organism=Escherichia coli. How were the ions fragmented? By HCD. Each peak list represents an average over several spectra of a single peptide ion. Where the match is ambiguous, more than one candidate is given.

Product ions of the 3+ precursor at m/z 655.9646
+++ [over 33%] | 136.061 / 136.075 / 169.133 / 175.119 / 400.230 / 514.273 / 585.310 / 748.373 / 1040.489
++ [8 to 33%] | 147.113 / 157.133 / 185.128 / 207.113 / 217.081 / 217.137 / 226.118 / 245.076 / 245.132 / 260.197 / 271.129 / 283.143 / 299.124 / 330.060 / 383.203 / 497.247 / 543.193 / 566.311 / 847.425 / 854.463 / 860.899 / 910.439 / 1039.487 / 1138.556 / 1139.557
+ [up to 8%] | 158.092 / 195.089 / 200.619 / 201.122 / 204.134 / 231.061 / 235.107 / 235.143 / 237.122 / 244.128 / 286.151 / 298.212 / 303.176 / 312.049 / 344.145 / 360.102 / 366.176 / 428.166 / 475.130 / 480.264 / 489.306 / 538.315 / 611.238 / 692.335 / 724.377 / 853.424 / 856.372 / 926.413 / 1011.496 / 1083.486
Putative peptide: ALLMHGTEGEVY(sulf)ANPQR (prob. 99%)
PTMs: sulfation on Y12
Calculated monoisotopic mass: 1964.8720 Da
Peak identities:
ion	m/z
y1	175.119
y2	303.176
y3	400.230
y3²⁺	200.619
y4	514.273
y5	585.310
b2	185.128
b3	298.212
b5	566.311
b7	724.377
b8	853.424
b9	910.439
b10	1039.487
b11	1138.556
y1-NH3	158.092
y2-NH3	286.151
y3-NH3	383.203
y4-NH3	497.247
a2	157.133
a5	538.315
a10	1011.496
internal HG	195.089
internal LM-CO	217.137
internal PQ	226.118
internal LM	245.132
internal ANP	283.143
imm. Y	136.075
b10 isotope	1040.489
b11 isotope	1139.557